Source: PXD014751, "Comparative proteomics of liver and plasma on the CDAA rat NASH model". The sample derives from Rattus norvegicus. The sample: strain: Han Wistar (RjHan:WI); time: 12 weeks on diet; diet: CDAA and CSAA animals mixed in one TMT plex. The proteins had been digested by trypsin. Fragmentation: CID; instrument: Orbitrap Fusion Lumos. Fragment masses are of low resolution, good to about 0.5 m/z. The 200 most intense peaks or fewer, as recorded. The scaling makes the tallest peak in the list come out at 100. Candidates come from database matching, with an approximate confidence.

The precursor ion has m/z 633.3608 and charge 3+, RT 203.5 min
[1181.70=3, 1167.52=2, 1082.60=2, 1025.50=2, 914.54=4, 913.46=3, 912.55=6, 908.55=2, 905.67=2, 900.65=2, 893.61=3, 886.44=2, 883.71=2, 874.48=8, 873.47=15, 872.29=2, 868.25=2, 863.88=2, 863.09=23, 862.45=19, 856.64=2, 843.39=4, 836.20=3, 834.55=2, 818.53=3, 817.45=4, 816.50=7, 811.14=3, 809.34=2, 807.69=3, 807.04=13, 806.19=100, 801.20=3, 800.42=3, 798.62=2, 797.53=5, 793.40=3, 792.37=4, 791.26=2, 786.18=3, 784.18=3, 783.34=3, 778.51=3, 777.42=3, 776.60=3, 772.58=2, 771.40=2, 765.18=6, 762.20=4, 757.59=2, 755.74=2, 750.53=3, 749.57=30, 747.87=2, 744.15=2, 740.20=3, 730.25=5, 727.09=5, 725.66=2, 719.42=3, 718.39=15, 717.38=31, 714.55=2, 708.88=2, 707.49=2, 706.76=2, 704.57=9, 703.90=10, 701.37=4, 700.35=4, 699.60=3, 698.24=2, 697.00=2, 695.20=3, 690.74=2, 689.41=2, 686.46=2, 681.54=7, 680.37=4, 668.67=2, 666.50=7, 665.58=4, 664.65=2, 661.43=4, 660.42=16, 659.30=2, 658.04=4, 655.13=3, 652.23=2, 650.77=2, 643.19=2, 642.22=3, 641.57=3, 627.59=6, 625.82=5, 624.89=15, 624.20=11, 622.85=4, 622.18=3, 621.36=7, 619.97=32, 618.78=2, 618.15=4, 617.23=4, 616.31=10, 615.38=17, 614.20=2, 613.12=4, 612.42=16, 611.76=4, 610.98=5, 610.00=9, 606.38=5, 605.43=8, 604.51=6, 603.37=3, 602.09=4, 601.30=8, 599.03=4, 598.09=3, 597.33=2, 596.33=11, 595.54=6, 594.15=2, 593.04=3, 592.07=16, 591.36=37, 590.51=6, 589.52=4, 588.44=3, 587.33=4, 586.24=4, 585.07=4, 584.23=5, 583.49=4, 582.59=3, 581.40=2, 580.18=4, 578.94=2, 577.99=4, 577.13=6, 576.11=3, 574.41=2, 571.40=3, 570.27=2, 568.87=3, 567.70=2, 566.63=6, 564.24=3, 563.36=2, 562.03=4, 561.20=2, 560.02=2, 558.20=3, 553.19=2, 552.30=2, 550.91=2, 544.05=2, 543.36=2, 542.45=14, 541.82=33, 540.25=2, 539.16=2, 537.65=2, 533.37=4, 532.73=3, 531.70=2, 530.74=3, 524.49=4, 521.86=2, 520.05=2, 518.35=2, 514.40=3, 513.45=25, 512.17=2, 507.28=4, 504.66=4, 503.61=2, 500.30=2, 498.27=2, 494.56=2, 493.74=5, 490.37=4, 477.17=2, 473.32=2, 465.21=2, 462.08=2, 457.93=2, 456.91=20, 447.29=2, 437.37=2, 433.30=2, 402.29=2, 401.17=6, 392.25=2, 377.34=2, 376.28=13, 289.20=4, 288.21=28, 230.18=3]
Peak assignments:
* 806.19 = b14++
* 591.36 = b10++
* 541.82 = b9++
* 619.97 = b11++
* 717.38 = y6
* 749.57 = b13++
* 288.21 = y2
* 513.45 = b8++
* 456.91 = b7++
* 862.45 = b15++
* 660.42 = y5
* 873.47 = y8
* 718.39 = y6 13C
* 874.48 = y8 13C
* 816.50 = y7
* 912.55 = b7
* 661.43 = y5 13C
* 817.45 = y7 13C
* 1181.70 = b10
* 913.46 = b7 13C
Candidate sequences:
- (tmt)-GPSLAQELGVGC(cam)VLIR (99%)
Modifications: a TMT 6/10/11-plex tag on the N-terminus and carbamidomethylation on C12; Elemental formula: C80[13C]4H145N22[15N]O24S; Precursor error: -2.8 ppm; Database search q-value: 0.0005